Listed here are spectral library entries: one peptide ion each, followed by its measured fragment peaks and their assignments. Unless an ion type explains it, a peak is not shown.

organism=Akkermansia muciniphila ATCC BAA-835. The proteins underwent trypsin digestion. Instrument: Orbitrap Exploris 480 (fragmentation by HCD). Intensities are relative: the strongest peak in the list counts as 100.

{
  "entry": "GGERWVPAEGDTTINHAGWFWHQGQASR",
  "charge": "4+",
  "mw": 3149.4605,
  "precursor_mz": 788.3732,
  "moz": [110.071,159.092,391.701,392.197,470.187,518.268,561.263,628.296,646.327,657.347,666.323,669.807,680.322,685.341,715.839,783.386,783.871,784.119,784.371,822.721,832.881,841.392,853.433,860.909,897.931,948.456,969.465,982.475,998.980,1017.979,1085.012,1091.517,1149.530,1154.525,1184.550,1185.044],
  "rel_int": [50.3,27.8,12.5,37.1,16.8,56.4,10.9,11.5,64.7,14.1,20.1,18.3,22.4,94.5,29.4,42.7,15.9,48.4,100.0,19.4,10.7,56.8,22.7,10.9,24.3,22.3,16.8,19.9,15.1,12.8,21.5,25.3,13.2,28.0,16.2,27.9],
  "ann": ["immonium H","immonium W","b7^2+","y7^2+","internal-PAEGD","y5","y14^3+","b12^2+","y6","a6","y17^3+","b13-H2O^2+","y11^2+","b6","y12^2+","y7","prec-H2O^4+","prec-NH3^4+","y13^2+","y22^3+","y14-NH3^2+","y14^2+","b8","b16^2+","y15^2+","y16^2+","y8","b9","y17^2+","b19^2+","y19^2+","b20^2+","y20^2+","b11","b21^2+","y21^2+"]
}
Estimated probability: 0.99